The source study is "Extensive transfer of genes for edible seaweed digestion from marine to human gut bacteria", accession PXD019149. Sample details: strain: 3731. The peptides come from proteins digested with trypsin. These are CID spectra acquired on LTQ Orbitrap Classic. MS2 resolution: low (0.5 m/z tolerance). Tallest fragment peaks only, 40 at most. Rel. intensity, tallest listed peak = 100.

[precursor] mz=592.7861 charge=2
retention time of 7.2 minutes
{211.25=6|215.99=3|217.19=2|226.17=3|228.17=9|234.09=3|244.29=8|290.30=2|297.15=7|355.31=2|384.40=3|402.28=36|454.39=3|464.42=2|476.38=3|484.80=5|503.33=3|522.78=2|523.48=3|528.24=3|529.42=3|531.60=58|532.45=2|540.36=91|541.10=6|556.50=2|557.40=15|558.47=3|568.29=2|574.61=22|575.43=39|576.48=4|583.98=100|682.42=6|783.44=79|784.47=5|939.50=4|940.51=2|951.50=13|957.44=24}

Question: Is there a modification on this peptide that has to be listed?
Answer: No modification to report.

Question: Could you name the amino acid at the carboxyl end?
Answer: That is serine (S).

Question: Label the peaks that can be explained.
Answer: y2 +QS at 234.09; y4 +PA at 402.28; y5 +T at 503.33; y9 at 957.44; y10++ +R at 557.40; b2 +AR at 228.17; b4 +PE at 454.39; b5 +N at 568.29; b6 +N at 682.42; b7 +T at 783.44; b9 +PA at 951.50; y9-H2O at 939.50; b2-NH3 at 211.25; b10++ or a5 at 540.36; prec-H2O++ at 583.98; b7 isotope at 784.47

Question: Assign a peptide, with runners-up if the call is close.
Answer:
1. ARPENNTPAQS: 99%